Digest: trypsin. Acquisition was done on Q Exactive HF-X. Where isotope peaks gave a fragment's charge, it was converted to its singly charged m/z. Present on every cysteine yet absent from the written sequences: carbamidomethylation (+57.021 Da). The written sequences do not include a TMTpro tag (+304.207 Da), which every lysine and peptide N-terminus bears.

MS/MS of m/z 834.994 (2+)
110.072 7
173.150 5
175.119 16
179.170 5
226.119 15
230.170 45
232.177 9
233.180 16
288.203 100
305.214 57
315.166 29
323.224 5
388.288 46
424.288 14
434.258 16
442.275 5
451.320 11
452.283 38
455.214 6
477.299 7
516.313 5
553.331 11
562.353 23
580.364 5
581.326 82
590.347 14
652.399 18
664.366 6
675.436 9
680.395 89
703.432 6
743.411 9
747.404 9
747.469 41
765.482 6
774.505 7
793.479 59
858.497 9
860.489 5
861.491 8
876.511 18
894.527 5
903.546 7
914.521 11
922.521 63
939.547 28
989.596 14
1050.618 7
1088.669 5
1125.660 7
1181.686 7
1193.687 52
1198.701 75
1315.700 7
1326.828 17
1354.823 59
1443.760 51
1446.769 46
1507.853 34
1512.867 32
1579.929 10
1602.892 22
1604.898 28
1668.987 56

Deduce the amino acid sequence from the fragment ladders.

The neutral mass is 1667.973 Da for the 2+ precursor at m/z 834.994.

y ions in order from the C-terminus, measured from water plus a proton (19.018):
y(n) 315.166: +296.148 = unidentified residues
y(n) 747.469: +432.303 = K(+304.21)
y(n) 876.511: +129.042 = E
y(n) 989.596: +113.085 = L/I
y(n) 1088.669: +99.073 = V
From the last y ion up to MH+: 580.31 = tentatively E + F, after taking off the terminal +304.21, order unknown

Series: b; read from: N-terminus; start: a proton (1.007):
b1 452.283: +451.276 = F with the terminal +304.21
b2 581.326: +129.043 = E
b3 680.395: +99.069 = V
b4 793.479: +113.084 = L/I
b5 922.521: +129.042 = E
b6 1354.823: +432.302 = K(+304.21)
b8 1579.929: +225.106 = tentatively P + Q, order unknown
Whole peptide (MH+, less water) minus the last b ion: 71.04 = A

The steps fix FEVLEK[gap 225.106]A, where a mass stands for residues that they leave open. L = Leu or Ile.

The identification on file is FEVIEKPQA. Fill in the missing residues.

- PQ: calculated 225.111, observed 225.106
Peptide mass: 1667.974 Da (calculated).

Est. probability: 0.99
What each peak is: 680.395 = b3 | 581.326 = b2 | 922.521 = b5 | 793.479 = b4 | 1354.823 = b6 | 305.214 = cleaved tag | 1668.987 = precursor | 747.469 = y4 | 452.283 = b1 | 315.166 = y3 | 876.511 = y5 | 652.399 = a3 | 1326.828 = a6 | 424.288 = a1 | 989.596 = y6 | 553.331 = a2 | 1579.929 = b8 | 675.436 = internal-IEK | 858.497 = y5-H2O | 774.505 = internal-VIEK | 765.482 = a4 | 894.527 = a5 | 1088.669 = y7